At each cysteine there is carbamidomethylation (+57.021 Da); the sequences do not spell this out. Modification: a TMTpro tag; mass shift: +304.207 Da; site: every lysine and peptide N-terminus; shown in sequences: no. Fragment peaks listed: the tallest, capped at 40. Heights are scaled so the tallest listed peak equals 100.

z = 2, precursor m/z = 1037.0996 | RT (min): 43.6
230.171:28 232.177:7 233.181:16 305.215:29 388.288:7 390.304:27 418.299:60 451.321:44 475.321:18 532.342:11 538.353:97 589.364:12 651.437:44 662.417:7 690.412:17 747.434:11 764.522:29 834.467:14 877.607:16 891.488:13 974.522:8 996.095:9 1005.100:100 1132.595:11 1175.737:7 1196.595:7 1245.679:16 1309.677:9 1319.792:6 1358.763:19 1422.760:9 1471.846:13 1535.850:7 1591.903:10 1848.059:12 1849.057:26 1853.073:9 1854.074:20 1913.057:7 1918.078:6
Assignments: 305.215 [whole tag]; 390.304 [a1]; 418.299 [b1]; 451.321 [y1]; 475.321 [b2]; 532.342 [b3]; 538.353 [y2]; 589.364 [b4]; 651.437 [y3]; 662.417 [a5]; 690.412 [b5]; 747.434 [b6]; 764.522 [y4]; 834.467 [b7]; 877.607 [y5]; 891.488 [b8]; 974.522 [b9-CH4SO]; 1005.100 [prec-CH4SO 2+]; 1132.595 [b11-CH4SO]; 1175.737 [y9-CH4SO]; 1196.595 [b11]; 1245.679 [b12-CH4SO]; 1309.677 [b12]; 1319.792 [y11-CH4SO]; 1358.763 [b13-CH4SO]; 1422.760 [b13]; 1471.846 [b14-CH4SO]; 1535.850 [b14]; 1591.903 [y15-CH4SO]
Putative peptide: LGGGTGSGM(+15.99)GTLLISK
Posterior probability: 0.50
Not ruled out: LGGGTGSGM(+15.99)GTLLLSK (prob. 0.50)
Neutral mass: 2072.185 Da

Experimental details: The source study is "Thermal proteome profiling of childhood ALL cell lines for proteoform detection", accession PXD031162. The analysed material came from Homo sapiens. Sample details: material: cells; health: childhood B cell precursor acute lymphoblastic leukemia; extract: soluble protein after heat treatment; fraction: 56. Proteolytic enzyme: trypsin. Fragmentation was carried out by HCD, with Q Exactive HF as the instrument.